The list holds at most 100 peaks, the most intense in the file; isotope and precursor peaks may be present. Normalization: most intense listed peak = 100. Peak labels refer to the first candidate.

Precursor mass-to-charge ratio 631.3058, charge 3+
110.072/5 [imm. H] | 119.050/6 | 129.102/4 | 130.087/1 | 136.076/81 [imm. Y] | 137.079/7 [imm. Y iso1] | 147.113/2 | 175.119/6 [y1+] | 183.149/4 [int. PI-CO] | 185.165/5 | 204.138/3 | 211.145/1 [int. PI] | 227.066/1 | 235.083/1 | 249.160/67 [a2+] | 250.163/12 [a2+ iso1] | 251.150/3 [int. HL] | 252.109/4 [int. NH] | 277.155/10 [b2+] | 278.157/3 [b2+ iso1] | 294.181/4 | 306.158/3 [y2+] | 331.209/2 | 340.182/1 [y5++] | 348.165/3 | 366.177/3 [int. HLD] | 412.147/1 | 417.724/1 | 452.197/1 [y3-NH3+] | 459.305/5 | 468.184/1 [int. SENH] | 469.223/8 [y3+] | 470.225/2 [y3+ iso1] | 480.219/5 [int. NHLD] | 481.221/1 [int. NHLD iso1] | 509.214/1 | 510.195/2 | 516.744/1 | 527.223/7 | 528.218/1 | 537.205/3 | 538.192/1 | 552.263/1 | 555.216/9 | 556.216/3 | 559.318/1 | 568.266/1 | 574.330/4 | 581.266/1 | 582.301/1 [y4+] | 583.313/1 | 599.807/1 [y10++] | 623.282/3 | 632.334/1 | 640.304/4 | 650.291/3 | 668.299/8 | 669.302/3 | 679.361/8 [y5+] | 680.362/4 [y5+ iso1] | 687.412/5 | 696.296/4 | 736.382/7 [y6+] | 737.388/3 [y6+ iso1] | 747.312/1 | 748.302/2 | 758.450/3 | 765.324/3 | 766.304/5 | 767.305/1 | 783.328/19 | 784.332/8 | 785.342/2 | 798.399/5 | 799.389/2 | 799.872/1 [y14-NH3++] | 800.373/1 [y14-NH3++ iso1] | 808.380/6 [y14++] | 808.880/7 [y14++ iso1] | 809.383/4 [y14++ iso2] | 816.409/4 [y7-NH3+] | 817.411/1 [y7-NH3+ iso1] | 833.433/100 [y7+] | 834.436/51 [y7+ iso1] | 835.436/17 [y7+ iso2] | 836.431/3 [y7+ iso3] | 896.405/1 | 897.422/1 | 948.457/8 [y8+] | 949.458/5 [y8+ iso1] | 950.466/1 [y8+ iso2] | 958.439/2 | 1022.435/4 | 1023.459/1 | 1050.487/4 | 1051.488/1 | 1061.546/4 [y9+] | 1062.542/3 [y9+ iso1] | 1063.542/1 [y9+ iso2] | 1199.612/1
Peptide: YLSSENHLDPGPIYMR, 0.99
Modified residues: none; Calculated mass: 1890.8934 Da; Error: +1.1 ppm; Order taken from the database: Y1-L2, S3-N6

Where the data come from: The biological source of the sample is Homo sapiens. For these spectra the fragmentation method was HCD.